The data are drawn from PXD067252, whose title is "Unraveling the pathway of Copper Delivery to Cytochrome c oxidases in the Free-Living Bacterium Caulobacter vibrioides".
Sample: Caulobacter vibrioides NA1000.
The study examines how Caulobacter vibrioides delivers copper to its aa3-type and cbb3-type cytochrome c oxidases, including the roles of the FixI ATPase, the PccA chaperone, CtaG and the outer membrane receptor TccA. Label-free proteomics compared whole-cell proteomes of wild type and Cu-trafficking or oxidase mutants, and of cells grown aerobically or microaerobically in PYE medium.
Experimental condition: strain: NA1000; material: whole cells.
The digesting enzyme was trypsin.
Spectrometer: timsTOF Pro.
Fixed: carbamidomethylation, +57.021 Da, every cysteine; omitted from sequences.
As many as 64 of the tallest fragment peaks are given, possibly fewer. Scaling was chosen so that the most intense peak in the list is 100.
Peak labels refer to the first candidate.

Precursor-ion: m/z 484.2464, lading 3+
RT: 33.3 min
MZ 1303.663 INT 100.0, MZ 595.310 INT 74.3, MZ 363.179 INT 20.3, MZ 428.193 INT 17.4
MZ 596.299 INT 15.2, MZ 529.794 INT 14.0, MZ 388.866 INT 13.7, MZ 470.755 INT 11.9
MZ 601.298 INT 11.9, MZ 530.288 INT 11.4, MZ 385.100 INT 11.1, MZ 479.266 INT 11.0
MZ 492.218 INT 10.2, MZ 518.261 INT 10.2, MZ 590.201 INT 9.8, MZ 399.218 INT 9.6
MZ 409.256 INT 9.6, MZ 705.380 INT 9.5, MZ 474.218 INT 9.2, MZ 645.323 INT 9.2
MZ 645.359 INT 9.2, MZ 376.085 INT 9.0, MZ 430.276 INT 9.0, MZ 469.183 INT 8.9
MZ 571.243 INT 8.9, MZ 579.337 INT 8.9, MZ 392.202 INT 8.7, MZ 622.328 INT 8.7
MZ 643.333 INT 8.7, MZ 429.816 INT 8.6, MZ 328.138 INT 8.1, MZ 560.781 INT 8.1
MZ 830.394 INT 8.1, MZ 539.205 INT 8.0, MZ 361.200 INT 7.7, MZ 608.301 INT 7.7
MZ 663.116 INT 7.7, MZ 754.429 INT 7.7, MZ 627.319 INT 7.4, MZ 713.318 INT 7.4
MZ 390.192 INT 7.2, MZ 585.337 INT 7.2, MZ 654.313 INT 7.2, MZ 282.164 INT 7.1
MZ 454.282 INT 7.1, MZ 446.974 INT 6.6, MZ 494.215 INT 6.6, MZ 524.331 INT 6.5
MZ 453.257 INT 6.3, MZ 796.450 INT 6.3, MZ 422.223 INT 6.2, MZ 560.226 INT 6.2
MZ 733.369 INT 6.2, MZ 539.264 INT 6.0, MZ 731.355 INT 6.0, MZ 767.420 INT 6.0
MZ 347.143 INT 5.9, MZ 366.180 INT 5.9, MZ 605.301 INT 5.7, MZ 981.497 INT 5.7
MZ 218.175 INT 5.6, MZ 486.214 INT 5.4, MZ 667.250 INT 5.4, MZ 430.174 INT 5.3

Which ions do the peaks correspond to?
y3 +GMR (363.18), y4 +E (492.22), y5 +I (605.30), y8^2 +RPV (479.27), y9^2 +T (529.79), y10^2 +M (595.31), y11 +N (1303.66), b4 (494.22), y4-18 (474.22), y8-17^2 (470.76), y11-18^2 (643.33)

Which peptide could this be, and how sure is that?
FNMTRPVIEGMR, secure, 99%

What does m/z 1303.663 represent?
Peak m/z 1303.663 -> y11: the last 11 residues (NMTRPVIEGMR), charge 1+.

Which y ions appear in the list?
y3, y4, y5, y8, y9, y10 and y11.

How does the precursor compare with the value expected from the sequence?
m/z (calc) = 484.2480; error = -3.2 ppm.

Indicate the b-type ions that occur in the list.
b4.